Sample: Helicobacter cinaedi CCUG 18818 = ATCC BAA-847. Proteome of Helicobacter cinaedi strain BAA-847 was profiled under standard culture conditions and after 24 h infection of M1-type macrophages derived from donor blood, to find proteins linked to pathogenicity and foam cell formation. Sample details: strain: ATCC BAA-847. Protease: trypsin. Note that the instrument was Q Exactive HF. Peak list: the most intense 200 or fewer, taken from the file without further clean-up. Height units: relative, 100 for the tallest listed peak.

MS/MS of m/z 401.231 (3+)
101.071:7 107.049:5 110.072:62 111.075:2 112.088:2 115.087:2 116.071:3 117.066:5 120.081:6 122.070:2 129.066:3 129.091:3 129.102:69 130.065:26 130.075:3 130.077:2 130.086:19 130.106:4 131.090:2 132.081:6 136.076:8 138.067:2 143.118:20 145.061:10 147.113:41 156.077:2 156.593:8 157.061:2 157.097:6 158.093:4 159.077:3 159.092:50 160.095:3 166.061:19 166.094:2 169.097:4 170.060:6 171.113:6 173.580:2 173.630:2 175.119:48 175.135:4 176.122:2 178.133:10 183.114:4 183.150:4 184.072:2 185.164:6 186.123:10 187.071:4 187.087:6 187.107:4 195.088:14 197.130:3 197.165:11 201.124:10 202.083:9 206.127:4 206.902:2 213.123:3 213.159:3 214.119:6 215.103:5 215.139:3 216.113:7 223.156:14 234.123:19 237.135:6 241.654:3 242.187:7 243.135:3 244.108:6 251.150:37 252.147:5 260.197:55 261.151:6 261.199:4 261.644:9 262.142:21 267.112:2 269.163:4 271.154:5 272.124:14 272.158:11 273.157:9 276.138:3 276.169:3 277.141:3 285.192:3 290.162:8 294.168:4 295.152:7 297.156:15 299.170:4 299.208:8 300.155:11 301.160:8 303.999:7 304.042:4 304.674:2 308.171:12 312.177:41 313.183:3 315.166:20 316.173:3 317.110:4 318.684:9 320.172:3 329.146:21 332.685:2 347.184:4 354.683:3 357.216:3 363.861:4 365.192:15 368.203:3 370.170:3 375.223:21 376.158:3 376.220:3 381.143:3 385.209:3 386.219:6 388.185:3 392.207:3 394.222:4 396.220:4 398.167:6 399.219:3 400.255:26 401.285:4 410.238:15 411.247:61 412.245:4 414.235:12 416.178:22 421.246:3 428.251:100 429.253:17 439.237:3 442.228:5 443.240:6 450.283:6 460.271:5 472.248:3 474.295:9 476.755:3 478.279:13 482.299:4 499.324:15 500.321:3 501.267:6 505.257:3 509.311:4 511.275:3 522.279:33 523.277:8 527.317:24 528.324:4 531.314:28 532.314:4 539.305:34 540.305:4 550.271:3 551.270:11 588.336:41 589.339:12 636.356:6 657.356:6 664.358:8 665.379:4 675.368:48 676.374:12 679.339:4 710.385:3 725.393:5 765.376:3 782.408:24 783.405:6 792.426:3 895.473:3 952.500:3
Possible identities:
#1 KGELVSGGVDIK (high)
Chemical formula: C52H92N14O18 | Matched intensity: 39% | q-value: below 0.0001 | From protein: Outer membrane protein (HCBAA847_0961, A0AAI8MM87) | Protein positions: 195-206 | Organism: Helicobacter cinaedi | Stretches of unproven order: K1-G2
Fragment annotation: 147.113 (y1), 260.197 (y2), 375.223 (y3), 474.295 (y4), 531.314 (y5), 588.336 (y6), 675.368 (y7), 186.123 (b2), 315.166 (b3), 428.251 (b4), 527.317 (b5), 414.235 (b9^2), 129.102 (y1-18), 130.086 (y1-17), 242.187 (y2-18), 357.216 (y3-18), 657.356 (y7-18), 169.097 (b2-17), 297.156 (b3-18), 410.238 (b4-18), 509.311 (b5-18), 710.385 (b8-18), 400.255 (a4), 499.324 (a5), 184.072 (int. SGG-18), 202.083 (int. SGG), 214.119 (int. GGV), 272.124 (int. GVD), 300.155 (int. GEL), 329.146 (int. GGVD), 385.209 (int. GVDI), 131.090 (y1-17 iso1), 261.199 (y2 iso1), 316.173 (b3 iso1), 429.253 (b4 iso1), 528.324 (b5 iso1), 532.314 (y5 iso1), 589.339 (y6 iso1), 676.374 (y7 iso1)
Likely also present: LHGLGWQVHR, 3+, precursor 401.56. Ions: 175.119 (y1), 251.150 (b2), 308.171 (b3), 312.177 (y2), 411.247 (y3), 478.279 (b5), 539.305 (y4), 664.358 (b6), 782.408 (y6)